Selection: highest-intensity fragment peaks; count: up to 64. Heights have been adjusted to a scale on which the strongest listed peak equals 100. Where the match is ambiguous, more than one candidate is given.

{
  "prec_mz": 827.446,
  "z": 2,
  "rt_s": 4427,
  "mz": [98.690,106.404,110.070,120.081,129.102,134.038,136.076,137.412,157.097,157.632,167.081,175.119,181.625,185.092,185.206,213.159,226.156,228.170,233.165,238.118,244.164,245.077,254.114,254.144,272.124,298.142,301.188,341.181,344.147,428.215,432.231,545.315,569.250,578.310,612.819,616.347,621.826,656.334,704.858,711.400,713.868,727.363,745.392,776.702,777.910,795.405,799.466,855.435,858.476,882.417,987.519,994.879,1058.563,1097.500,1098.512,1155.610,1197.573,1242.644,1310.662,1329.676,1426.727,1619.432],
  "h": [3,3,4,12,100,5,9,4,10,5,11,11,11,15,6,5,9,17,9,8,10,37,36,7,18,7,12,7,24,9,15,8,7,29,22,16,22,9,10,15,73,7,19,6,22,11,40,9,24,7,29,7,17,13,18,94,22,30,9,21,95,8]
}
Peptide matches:
1) VKPSSPAELEALMGPK (confident)
PTMs: none
Molecular formula: C73H124N18O23S
Matched intensity: 69%
Bonds covered: 14 of 15
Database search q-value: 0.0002
Neutral mass: 1652.877 Da
Assigned peaks: y1-18 at 129.102, internal PS-28 at 157.097, internal PS-18 at 167.081, internal PS at 185.092, y2-18 at 226.156, b2 at 228.170, y2 at 244.164, internal PSS-18 at 254.114, internal PSS at 272.124, internal PAE at 298.142, y3 at 301.188, y4 at 432.231, y5 at 545.315, y11^2 at 578.310, y12-18^2 at 612.819, y6 at 616.347, y12^2 at 621.826, y13-18^2 at 656.334, y14-18^2 at 704.858, y14^2 at 713.868, y7 at 745.392, y15^2 at 777.910, y8 at 858.476, y9 at 987.519, y10 at 1058.563, y11 at 1155.610, y12 at 1242.644, y13 at 1329.676, y14 at 1426.727

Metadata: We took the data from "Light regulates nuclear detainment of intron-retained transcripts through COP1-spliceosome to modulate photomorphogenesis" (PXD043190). Material from Arabidopsis thaliana was analysed. Sample details: genotype: DCS3 overexpression (HA tag); treatment: immunoprecipitation bait DCS3 (HA tag). The protease used was trypsin. Which instrument and fragmentation? Orbitrap Fusion and HCD.